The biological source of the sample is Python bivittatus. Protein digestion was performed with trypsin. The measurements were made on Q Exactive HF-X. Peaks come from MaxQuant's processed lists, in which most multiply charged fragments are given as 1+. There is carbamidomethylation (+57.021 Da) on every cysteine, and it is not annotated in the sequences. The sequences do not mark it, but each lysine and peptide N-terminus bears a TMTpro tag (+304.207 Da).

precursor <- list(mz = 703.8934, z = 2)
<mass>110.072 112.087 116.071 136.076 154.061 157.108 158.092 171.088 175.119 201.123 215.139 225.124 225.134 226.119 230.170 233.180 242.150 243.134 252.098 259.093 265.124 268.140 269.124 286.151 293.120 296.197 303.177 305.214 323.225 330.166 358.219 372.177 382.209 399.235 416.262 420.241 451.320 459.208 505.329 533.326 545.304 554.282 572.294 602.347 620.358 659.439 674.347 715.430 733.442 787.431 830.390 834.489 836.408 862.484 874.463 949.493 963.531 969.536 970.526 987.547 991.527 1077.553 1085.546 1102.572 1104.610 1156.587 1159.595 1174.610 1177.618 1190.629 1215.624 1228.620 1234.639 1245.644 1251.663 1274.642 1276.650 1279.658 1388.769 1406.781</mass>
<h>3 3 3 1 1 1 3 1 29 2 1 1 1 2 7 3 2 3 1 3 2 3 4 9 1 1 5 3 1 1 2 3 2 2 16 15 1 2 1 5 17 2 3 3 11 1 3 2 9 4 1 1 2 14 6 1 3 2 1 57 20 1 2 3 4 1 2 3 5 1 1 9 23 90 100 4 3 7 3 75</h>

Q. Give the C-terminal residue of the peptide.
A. That is arginine (R).

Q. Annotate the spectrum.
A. parent (1406.78), y8 (987.55), y1 (175.12), b6 (991.53), y4 (545.30), y3 (416.26), b1 (420.24), b5 (862.48), b3 (620.36), y2-NH3 (286.15), b4 (733.44), y7 (874.46), b2 (533.33), y2 (303.18), b7 (1104.61), y6 (787.43), y5 (674.35), y1-NH3 (158.09), b3-H2O (602.35), a6 (963.53), Imm-R-NH3 (112.09), int LEE (372.18), tag ion (305.21), y3-NH3 (399.24), int SLEE (459.21), y8-H2O (969.54), b4-H2O (715.43), y1-H2O (157.11), a5 (834.49), y8-NH3 (970.53), a2 (505.33), int SLE (330.17)

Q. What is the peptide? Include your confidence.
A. DLSLEEIQR 99%

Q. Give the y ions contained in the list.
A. y1, y2, y3, y4, y5, y6, y7 and y8.

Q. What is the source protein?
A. Stathmin (STMN1, A0A9F2REG9), residues 44 to 52.